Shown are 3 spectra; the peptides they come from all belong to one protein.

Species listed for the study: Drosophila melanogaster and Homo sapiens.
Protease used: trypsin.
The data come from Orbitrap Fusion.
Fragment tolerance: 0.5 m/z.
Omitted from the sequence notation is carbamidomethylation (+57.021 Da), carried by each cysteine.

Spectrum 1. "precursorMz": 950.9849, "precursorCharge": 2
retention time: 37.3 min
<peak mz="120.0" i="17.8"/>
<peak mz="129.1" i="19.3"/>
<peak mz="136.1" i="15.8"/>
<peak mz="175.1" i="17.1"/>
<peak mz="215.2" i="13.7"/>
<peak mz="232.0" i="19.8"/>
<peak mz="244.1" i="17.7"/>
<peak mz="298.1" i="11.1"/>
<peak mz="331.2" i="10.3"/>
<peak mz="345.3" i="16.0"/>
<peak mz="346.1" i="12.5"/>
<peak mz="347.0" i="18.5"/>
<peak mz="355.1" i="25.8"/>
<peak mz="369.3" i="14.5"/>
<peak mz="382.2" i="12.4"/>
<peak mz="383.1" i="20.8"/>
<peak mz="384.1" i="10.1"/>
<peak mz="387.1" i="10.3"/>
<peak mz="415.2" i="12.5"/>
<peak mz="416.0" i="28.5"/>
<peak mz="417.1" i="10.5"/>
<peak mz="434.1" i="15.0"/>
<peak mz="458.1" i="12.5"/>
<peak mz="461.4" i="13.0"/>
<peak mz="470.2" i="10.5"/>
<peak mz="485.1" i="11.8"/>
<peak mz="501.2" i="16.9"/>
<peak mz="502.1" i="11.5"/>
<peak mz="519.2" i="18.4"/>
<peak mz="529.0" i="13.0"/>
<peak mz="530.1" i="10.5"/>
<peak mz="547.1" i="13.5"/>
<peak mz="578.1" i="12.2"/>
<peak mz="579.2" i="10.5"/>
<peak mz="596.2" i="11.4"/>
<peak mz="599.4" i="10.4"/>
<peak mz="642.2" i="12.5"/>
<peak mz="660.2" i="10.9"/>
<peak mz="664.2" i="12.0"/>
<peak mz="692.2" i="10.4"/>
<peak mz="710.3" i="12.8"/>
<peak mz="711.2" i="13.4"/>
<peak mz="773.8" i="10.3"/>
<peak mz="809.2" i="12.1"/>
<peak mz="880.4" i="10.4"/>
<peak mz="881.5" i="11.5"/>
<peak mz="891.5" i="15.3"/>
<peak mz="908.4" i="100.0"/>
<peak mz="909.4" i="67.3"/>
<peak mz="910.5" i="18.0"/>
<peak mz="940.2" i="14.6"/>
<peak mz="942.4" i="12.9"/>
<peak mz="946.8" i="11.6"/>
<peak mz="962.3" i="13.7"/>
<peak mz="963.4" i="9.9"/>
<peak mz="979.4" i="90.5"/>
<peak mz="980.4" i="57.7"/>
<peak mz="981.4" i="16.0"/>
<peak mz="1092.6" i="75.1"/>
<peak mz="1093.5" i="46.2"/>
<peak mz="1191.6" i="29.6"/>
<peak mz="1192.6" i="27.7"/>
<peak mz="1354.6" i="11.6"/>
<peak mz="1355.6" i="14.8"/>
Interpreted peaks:
* 120.0 = immonium F
* 136.1 = immonium Y
* 175.1 = y1
* 232.0 = b2
* 347.0 = b3
* 416.0 = b4-H2O
* 417.1 = b4-H2O iso1
* 434.1 = b4
* 519.2 = a5
* 547.1 = b5
* 692.2 = b6-H2O
* 710.3 = b6
* 809.2 = b7
* 908.4 = y7
* 909.4 = y7 iso1
* 979.4 = y8
* 980.4 = y8 iso1
* 1092.6 = y9
* 1093.5 = y9 iso1
* 1191.6 = y10
* 1192.6 = y10 iso1
* 1354.6 = y11
Peptide: ACDSIYVLAPLFNYVR (near certain, 99%)

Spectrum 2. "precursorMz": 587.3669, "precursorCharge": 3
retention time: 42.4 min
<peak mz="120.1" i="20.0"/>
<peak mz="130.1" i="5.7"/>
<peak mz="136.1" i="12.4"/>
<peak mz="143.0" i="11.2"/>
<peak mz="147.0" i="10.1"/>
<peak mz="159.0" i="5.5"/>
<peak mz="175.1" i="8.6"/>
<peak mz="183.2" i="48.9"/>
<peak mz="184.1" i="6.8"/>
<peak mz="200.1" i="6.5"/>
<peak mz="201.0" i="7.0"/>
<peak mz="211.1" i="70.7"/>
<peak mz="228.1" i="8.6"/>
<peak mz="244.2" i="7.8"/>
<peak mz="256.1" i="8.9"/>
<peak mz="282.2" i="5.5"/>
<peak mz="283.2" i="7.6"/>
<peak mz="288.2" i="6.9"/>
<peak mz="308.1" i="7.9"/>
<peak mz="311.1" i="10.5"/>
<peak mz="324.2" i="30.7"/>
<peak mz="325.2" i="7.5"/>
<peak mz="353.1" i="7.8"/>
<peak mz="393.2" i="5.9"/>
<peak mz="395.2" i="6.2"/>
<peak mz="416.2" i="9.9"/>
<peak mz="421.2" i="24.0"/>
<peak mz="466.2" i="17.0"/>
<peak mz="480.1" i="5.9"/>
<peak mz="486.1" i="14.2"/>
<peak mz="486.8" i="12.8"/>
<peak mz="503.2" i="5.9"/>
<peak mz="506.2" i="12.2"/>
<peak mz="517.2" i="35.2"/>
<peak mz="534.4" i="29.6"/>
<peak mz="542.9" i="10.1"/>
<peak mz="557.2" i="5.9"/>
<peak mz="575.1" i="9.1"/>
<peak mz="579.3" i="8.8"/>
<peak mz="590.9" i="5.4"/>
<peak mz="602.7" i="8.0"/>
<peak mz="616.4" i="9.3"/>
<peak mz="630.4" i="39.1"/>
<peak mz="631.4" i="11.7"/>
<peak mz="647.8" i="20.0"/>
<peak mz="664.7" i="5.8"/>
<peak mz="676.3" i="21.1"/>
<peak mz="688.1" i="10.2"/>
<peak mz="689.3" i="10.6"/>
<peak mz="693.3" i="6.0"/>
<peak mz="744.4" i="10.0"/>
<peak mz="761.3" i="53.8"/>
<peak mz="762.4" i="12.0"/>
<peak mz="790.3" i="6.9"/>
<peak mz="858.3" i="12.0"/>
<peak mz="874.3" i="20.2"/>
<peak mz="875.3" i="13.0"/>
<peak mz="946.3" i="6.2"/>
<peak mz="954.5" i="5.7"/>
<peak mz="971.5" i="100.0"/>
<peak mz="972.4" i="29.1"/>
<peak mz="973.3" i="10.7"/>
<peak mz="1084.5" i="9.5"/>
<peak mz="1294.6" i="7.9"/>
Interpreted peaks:
* 143.0 = b2
* 175.1 = y1
* 228.1 = a3
* 256.1 = b3
* 288.2 = y2
* 353.1 = b4
* 395.2 = b8^2
* 416.2 = y3
* 466.2 = b5
* 486.1 = y8^2
* 517.2 = y4
* 542.9 = y9^2
* 630.4 = y5
* 631.4 = y5 iso1
* 647.8 = y11^2
* 676.3 = b7
* 761.3 = y6
* 762.4 = y6 iso1
* 874.3 = y7
* 875.3 = y7 iso1
* 954.5 = y8-NH3
* 971.5 = y8
* 972.4 = y8 iso1
* 1084.5 = y9
* 1294.6 = y11
Peptide: AAIPLPLLPLMLTQLR (near certain, 99%)

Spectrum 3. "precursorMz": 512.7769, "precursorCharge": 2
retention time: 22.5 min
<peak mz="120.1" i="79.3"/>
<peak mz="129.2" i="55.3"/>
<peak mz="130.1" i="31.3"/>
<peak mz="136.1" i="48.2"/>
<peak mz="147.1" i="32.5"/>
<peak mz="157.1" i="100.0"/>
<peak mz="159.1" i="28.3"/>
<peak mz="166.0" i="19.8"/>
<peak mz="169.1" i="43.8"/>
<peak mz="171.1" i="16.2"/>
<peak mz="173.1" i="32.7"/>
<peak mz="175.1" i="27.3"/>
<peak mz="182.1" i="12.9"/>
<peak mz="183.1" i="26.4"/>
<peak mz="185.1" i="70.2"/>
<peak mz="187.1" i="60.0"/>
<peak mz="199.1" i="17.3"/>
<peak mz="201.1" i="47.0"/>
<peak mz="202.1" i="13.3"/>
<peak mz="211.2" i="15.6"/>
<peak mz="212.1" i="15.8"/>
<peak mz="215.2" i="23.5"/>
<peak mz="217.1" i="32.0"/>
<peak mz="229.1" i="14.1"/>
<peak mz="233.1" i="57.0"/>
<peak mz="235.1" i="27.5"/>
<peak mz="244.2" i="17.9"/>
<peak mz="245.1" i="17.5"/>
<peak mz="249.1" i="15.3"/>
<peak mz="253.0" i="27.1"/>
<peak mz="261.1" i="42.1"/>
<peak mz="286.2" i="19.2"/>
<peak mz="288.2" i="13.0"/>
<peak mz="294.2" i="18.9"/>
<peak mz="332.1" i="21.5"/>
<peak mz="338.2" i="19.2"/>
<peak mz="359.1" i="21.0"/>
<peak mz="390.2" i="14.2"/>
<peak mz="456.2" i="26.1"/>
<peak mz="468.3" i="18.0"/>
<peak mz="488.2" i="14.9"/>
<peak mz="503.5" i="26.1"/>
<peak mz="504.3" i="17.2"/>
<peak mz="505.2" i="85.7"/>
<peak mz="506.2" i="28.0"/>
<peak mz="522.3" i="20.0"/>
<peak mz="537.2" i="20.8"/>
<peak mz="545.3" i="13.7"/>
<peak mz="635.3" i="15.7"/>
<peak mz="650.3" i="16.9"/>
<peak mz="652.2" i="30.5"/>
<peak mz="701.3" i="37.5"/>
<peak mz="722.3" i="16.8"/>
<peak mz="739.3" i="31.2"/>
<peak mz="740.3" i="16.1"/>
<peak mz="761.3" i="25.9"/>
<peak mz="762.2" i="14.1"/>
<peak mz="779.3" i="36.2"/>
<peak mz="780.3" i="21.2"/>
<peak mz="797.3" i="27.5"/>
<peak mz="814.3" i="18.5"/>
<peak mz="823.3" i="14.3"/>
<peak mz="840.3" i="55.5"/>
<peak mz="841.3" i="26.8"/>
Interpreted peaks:
* 120.1 = immonium F
* 147.1 = y1
* 157.1 = a2
* 185.1 = b2
* 253.0 = y4^2
* 286.2 = b3
* 294.2 = y2
* 390.2 = y3-H2O
* 488.2 = y4-NH3
* 505.2 = y4
* 506.2 = y4 iso1
* 635.3 = y5-NH3
* 652.2 = y5
* 739.3 = y6
* 740.3 = y6 iso1
* 823.3 = y7-NH3
* 840.3 = y7
* 841.3 = y7 iso1
Peptide: ALTSFPNFK (near certain, 99%)

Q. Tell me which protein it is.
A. Fanconi anemia group D2 protein homolog (Fancd2, Q8MYL1, Drosophila melanogaster).

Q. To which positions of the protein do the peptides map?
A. AAIPLPLLPLMLTQLR (212-227), ACDSIYVLAPLFNYVR (763-778), ALTSFPNFK (1244-1252).

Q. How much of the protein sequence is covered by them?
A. Coverage by residue: 41 of 1478 (3%).